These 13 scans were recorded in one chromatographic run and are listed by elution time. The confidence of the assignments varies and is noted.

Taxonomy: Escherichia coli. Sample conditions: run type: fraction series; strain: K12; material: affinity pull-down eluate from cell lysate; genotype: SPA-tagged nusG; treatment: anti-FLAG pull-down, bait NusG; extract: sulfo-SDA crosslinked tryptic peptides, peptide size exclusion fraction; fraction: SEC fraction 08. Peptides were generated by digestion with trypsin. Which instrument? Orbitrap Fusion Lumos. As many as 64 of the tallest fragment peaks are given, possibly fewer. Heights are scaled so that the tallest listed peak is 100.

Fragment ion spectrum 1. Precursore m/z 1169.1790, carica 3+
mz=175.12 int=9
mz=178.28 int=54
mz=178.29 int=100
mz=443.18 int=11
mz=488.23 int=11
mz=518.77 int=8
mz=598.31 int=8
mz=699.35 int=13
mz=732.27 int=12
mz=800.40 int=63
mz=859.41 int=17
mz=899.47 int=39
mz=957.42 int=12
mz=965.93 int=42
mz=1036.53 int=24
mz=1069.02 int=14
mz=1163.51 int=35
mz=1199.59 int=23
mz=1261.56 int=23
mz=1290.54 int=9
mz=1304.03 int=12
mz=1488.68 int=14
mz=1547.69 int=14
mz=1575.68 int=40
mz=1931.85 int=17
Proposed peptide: RMAEENKWTDNAEPTEDSSDYHVTTSQHAR
ID confidence: 0.90
Could also be: none in contention
Chemical formula: C144H217N45O56S; Source protein: Translation initiation factor IF-2 (infB, P0A706)
Identified fragments:
ion	m/z
y1	175.12
y5	598.31
y6	699.35
y7	800.40
y8	899.47
y9	1036.53
y9^2	518.77
y10	1199.59
y13	1488.68
y17^2	965.93
b4	488.23
b7	859.41
b10	1261.56
b13	1575.68
b22^2	1304.03
y17-NH3^2	957.42
a13	1547.69
precursor-NH3^3	1163.51
PTED internal	443.18

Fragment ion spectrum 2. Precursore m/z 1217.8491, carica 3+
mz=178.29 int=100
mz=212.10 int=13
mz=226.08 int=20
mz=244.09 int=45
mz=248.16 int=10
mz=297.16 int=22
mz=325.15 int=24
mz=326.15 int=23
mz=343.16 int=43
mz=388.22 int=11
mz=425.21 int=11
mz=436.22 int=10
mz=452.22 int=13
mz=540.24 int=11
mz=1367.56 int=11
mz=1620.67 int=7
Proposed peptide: ENVAPNNVDNNGVNTGSGGTMLHSDGSSMNNDGM[Oxidation]TK
ID confidence: 0.20
Could also be: ENVAPNNVDNNGVNTGSGGTM[Oxidation]LHSDGSSMNNDGMTK (0.20); ENVAPNNVDNNGVNTGSGGTMLHSDGSSM[Oxidation]NNDGMTK (0.20)
These differ only in where the modification sits.
Identified fragments, assuming the first:
ion	m/z
y2	248.16
y4	452.22
b2	244.09
b3	343.16
y4-CH4SO	388.22
b2-H2O	226.08
b3-H2O	325.15
b33-NH3^2	1620.67
PN internal	212.10
PNN internal	326.15
PNNV internal	425.21
PNNVD internal	540.24

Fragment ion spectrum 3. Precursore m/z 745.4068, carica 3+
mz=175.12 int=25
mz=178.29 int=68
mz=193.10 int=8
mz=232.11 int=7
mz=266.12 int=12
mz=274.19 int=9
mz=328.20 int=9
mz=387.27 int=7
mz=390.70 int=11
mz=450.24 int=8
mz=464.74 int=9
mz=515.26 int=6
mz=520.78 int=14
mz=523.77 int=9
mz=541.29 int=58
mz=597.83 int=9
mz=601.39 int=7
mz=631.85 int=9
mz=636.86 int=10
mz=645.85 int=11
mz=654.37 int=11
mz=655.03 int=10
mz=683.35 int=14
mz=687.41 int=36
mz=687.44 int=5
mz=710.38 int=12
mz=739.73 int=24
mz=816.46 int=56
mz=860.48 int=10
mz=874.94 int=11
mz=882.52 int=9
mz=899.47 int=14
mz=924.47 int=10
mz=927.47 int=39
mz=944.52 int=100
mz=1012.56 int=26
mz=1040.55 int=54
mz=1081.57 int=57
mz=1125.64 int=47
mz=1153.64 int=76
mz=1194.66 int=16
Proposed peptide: AAESRPAPFLIHQESNVIVR
ID confidence: 0.99
Could also be: none in contention
Chemical formula: C99H160N30O29; Source protein: Ribonuclease E (rne, P21513)
Identified fragments:
ion	m/z
y1	175.12
y2	274.19
y3	387.27
y6	687.41
y7	816.46
y8	944.52
y9	1081.57
y9^2	541.29
y10	1194.66
y10^2	597.83
y15^2	860.48
y17^3	655.03
b5	515.26
b7	683.35
b8^2	390.70
b9	927.47
b10	1040.55
b10^2	520.78
b11	1153.64
b12^2	645.85
b16^2	874.94
b17^2	924.47
a9	899.47
a10	1012.56
a11	1125.64
precursor-NH3^3	739.73
HQ internal	266.12

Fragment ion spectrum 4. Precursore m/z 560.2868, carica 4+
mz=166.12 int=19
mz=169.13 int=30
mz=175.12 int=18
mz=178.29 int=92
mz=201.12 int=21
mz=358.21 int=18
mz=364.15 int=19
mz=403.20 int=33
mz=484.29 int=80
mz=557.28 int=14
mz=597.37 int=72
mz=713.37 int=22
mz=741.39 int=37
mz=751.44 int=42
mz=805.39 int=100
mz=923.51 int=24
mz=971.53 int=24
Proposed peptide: RLVDLPGYGYAEVPEEM[Oxidation]KR
ID confidence: 0.90
Could also be: none in contention
Chemical formula: C99H156N26O31S; Source protein: Probable GTP-binding protein EngB (engB, Q8X8H0)
Identified fragments:
ion	m/z
y1	175.12
y6	805.39
y6^2	403.20
b4	484.29
b5	597.37
b7	751.44
b9	971.53
y6-CH4SO	741.39
YAE internal	364.15

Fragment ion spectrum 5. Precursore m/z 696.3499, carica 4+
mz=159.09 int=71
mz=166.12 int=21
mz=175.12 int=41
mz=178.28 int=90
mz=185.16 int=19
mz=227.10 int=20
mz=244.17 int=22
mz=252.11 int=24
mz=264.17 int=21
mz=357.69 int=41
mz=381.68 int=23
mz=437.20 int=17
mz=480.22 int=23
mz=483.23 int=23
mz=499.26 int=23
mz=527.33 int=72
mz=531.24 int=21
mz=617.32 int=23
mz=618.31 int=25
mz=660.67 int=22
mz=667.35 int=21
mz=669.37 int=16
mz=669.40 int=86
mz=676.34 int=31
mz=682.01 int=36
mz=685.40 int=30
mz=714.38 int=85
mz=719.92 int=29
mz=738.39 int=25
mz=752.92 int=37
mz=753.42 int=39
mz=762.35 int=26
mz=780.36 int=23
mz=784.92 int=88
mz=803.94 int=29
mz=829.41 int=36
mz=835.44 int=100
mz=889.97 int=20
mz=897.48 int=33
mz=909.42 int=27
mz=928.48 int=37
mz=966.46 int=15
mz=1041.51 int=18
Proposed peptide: GGHVEQATFWTGLRPM[Oxidation]TPDGTPVVGR
ID confidence: 0.90
Could also be: none in contention
Chemical formula: C122H188N36O37S; Source protein: D-amino acid dehydrogenase (dadA, P0A6J7)
Identified fragments:
ion	m/z
y1	175.12
y5	527.33
y5^2	264.17
y7	685.40
y9	897.48
y15^2	784.92
y16^2	835.44
y17^2	928.48
b3	252.11
b5	480.22
b8	780.36
y15-CH4SO^2	752.92
b8-H2O	762.35
b8-H2O^2	381.68
b9-H2O	909.42
imm(W)	159.09
y15-CH4SO^2 isotope	753.42

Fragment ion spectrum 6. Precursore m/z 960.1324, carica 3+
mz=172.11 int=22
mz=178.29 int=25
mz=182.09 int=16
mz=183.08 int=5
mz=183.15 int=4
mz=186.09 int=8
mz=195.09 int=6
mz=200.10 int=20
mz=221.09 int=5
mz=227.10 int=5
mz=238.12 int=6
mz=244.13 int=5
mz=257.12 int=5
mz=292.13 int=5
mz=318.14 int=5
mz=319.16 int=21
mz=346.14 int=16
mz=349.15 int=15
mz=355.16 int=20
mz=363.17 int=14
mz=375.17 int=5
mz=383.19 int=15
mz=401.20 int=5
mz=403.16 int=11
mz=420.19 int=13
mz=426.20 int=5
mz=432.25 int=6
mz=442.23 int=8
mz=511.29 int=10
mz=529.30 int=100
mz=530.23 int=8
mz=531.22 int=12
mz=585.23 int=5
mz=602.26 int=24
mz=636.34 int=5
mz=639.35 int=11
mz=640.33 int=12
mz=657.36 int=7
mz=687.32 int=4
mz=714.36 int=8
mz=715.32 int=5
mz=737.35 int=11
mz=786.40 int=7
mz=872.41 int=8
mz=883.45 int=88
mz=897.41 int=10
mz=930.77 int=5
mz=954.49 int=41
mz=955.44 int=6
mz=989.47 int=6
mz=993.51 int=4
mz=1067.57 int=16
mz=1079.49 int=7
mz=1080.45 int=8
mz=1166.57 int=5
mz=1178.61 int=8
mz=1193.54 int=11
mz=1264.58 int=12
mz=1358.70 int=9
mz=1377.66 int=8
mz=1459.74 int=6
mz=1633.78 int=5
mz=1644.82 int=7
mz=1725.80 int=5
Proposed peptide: QAYGQALAMYHGQTYQIAPEQPLGDK
ID confidence: 0.99
Could also be: none in contention
Chemical formula: C128H192N34O40S; Source protein: Intermembrane phospholipid transport system binding protein MlaC (mlaC, P0ADV7)
Identified fragments:
ion	m/z
y3	319.16
y4	432.25
y5	529.30
y6	657.36
y7	786.40
y8	883.45
y8^2	442.23
y9	954.49
y10	1067.57
y12	1358.70
y13	1459.74
y15	1644.82
b2	200.10
b3	363.17
b4	420.19
y2-H2O	244.13
y5-H2O	511.29
y6-H2O	639.35
y6-NH3	640.33
y11-NH3	1178.61
b2-H2O	182.09
b2-NH3	183.08
b3-NH3	346.14
b4-NH3	403.16
b5-H2O	530.23
b5-NH3	531.22
b6-NH3	602.26
b7-H2O	714.36
b10-H2O	1079.49
b16-H2O^2	897.41
b18-H2O^2	989.47
a2	172.11
GQ internal	186.09
HG internal	195.09
YG internal	221.09
PE internal	227.10
GQA internal	257.12
YQ internal	292.13
YGQ internal	349.15
PEQ internal	355.16
PLGD internal	383.19
APEQ internal	426.20

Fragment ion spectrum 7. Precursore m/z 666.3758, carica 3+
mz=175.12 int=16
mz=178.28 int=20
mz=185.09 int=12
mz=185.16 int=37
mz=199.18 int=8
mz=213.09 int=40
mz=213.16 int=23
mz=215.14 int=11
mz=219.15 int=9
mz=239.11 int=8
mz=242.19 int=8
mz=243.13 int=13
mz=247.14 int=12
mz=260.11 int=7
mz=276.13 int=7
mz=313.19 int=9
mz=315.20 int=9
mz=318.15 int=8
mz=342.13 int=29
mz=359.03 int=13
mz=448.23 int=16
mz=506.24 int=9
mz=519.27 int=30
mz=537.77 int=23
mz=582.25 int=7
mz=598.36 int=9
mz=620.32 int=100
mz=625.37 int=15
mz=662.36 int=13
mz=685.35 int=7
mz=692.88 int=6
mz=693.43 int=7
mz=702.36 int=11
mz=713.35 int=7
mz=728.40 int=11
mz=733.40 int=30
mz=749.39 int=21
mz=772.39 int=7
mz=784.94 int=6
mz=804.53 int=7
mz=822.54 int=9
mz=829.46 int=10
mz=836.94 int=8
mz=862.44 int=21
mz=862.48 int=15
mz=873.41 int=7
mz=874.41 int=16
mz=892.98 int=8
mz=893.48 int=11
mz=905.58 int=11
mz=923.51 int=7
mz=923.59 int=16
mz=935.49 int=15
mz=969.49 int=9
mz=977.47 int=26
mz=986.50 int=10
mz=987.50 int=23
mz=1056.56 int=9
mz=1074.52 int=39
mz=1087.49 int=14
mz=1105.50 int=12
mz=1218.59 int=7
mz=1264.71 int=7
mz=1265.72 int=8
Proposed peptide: LVLKPLGTTPDEITAIC[Carbamidomethyl]R
ID confidence: 0.99
Could also be: none in contention
Chemical formula: C88H153N23O27S; Source protein: L-arabinose isomerase (araA, P58538)
Identified fragments:
ion	m/z
y1	175.12
y3	448.23
y4	519.27
y5	620.32
y6	733.40
y7	862.44
y8	977.47
y9	1074.52
y9^2	537.77
y14^2	772.39
y16^2	892.98
b2	213.16
b8	822.54
b9	923.59
b12	1264.71
b8-H2O	804.53
b9-H2O	905.58
a2	185.16
PD-CO internal	185.09
PD internal	213.09
IT internal	215.14
LK internal	242.19
EI internal	243.13
PDE internal	342.13
y16^2 isotope	893.48
b12 isotope	1265.72

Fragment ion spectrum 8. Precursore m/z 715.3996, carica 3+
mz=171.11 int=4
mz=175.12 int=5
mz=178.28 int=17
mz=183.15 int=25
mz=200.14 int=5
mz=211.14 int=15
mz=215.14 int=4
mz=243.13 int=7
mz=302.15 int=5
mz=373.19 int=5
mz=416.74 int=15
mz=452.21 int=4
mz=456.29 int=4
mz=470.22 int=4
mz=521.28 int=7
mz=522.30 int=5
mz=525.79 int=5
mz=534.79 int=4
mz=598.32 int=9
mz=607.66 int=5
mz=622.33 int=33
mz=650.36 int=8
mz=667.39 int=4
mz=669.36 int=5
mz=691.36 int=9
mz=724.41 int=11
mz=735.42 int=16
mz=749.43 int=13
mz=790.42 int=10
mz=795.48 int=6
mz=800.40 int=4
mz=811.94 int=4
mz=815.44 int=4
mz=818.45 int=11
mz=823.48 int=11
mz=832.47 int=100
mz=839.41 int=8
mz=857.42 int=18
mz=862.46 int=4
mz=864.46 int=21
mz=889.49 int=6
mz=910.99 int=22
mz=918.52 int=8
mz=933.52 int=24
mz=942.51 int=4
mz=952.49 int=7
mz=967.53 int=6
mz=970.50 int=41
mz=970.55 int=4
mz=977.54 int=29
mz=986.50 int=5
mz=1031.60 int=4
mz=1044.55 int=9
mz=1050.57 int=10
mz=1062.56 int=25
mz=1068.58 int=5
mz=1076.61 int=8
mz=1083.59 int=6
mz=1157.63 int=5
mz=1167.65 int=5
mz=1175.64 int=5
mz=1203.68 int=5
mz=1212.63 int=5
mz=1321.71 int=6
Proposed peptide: LPLPTQYQTAIKVSGIMGAR
ID confidence: 0.99
Could also be: none in contention
Chemical formula: C96H162N26O27S; Source protein: RNA polymerase-associated protein RapA (rapA, P60241)
Identified fragments:
ion	m/z
y1	175.12
y7	691.36
y8	790.42
y9	918.52
y10	1031.60
y12	1203.68
y15^2	811.94
y16^2	862.46
y17^2	910.99
y17^3	607.66
y18^2	967.53
b2	211.14
a2	183.15

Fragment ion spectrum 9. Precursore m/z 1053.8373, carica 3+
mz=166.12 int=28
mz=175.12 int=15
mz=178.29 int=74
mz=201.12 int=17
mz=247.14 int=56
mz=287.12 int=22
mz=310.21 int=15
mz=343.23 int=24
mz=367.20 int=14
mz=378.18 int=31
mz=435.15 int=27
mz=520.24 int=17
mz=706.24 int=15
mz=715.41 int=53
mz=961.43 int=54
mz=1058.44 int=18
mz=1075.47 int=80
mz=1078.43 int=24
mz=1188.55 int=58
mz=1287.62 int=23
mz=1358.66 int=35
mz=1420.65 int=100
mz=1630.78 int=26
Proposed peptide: FDGDITVQLQGDGPMNLAVINGNNNQQMR
ID confidence: 0.90
Could also be: none in contention
Chemical formula: C131H211N41O46S2; Source protein: 33 kDa chaperonin (hslO, P0A6Y7)
Identified fragments:
ion	m/z
y1	175.12
y8	961.43
y9	1075.47
y10	1188.55
y11	1287.62
y12	1358.66
b4	435.15
y9-NH3	1058.44

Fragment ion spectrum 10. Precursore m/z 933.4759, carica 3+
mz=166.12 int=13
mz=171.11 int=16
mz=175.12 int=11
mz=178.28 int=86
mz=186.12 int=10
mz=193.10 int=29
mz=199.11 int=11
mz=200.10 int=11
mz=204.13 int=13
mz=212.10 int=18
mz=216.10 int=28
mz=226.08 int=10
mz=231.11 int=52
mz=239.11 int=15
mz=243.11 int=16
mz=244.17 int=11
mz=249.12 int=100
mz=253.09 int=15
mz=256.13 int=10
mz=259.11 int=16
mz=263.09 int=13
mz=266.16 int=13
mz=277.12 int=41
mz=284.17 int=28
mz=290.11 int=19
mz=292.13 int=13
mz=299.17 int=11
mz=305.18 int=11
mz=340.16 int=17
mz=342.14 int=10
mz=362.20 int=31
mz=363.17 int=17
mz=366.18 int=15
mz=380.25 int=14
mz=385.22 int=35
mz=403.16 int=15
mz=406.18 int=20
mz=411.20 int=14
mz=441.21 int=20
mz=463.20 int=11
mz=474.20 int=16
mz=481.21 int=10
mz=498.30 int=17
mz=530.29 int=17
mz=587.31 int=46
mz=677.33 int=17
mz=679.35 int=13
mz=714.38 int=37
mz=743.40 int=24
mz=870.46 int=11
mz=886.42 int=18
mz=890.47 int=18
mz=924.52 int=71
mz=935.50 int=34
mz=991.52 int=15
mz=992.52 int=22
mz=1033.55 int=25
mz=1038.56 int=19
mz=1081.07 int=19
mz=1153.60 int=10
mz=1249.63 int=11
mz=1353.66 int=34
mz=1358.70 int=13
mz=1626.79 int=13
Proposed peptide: TPNQAQYIANILDHDITFGVGPAGTGK
ID confidence: 0.90
Could also be: none in contention
Chemical formula: C124H192N34O40; Source protein: PhoH-like protein (ybeZ, P0A9K5)
Identified fragments:
ion	m/z
y2	204.13
y3	305.18
y4	362.20
y6	530.29
y7	587.31
y9	743.40
y10	890.47
y11	991.52
b2	199.11
b4	441.21
y2-H2O	186.12
a2	171.11

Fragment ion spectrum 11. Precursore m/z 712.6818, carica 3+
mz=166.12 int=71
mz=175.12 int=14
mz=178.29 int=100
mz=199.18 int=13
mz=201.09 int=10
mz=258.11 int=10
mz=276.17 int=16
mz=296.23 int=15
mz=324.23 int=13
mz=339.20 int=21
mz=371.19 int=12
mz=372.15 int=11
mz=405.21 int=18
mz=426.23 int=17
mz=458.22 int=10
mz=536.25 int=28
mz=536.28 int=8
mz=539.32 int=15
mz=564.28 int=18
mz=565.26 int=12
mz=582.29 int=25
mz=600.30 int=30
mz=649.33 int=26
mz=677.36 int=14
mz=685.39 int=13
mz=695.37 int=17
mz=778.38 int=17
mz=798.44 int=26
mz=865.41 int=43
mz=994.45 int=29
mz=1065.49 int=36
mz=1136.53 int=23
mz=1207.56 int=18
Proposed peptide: VQSILQEMAAAESEIMETR
ID confidence: 0.99
Could also be: none in contention
Chemical formula: C88H150N24O33S2; Source protein: Uncharacterized HTH-type transcriptional regulator YafC (yafC, P30864)
Identified fragments:
ion	m/z
y1	175.12
y2	276.17
y3	405.21
y4	536.25
y5	649.33
y6	778.38
y7	865.41
y8	994.45
y9	1065.49
y10	1136.53
y11	1207.56
b7	798.44
LQE internal	371.19

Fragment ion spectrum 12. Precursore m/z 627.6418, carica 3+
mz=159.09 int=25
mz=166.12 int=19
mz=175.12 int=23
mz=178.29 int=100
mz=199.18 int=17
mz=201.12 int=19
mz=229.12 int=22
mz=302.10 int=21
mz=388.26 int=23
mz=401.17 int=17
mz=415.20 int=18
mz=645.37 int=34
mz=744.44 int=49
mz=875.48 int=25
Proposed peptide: DGEYIEADLMVWAAGIK
ID confidence: 0.90
Could also be: none in contention
Chemical formula: C85H129N19O27S; Source protein: Type II NADH:quinone oxidoreductase (ndh, P00393)
Identified fragments:
ion	m/z
y4	388.26
y6	645.37
y7	744.44
y8	875.48
b3	302.10
DL-CO internal	201.12
DL internal	229.12
imm(W)	159.09

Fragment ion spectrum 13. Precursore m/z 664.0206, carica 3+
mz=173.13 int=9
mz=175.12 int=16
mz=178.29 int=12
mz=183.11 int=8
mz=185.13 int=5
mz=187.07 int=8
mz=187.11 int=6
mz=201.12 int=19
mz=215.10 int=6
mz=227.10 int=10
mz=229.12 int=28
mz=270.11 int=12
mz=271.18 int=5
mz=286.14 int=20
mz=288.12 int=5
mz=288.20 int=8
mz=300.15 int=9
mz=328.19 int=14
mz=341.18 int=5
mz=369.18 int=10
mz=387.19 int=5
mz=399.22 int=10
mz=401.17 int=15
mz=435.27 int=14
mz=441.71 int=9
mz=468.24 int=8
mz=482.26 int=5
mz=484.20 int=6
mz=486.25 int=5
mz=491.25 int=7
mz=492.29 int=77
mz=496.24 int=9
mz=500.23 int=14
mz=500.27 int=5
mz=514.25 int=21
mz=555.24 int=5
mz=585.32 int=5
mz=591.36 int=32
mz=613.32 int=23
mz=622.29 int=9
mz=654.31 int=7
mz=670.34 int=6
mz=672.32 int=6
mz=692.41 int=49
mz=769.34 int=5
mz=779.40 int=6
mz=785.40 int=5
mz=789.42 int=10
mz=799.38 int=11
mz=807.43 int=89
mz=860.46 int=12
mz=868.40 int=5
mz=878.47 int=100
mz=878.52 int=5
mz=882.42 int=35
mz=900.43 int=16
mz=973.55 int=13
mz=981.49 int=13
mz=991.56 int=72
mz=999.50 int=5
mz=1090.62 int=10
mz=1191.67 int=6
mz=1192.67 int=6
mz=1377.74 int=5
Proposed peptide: IDVADVGETVLADTVGFIR
ID confidence: 0.99
Could also be: none in contention
Chemical formula: C88H144N22O30; Source protein: GTPase HflX (hflX, P25519)
Identified fragments:
ion	m/z
y1	175.12
y2	288.20
y3	435.27
y4	492.29
y5	591.36
y6	692.41
y7	807.43
y8	878.47
y9	991.56
y10	1090.62
y11	1191.67
y13	1377.74
b2	229.12
b3	328.19
b4	399.22
b5	514.25
b6	613.32
b7	670.34
b8	799.38
b9	900.43
b10	999.50
y2-NH3	271.18
y7-H2O	789.42
y8-H2O	860.46
y9-H2O	973.55
b5-H2O	496.24
b9-H2O	882.42
b10-H2O	981.49
a2	201.12
a5	486.25
a6	585.32
LA internal	185.13
AD internal	187.07
DV-CO internal	187.11
DV internal	215.10
GET-H2O internal	270.11
DVA internal	286.14
GET internal	288.12
LAD internal	300.15
VGET internal	387.19
DVAD internal	401.17
y11 isotope	1192.67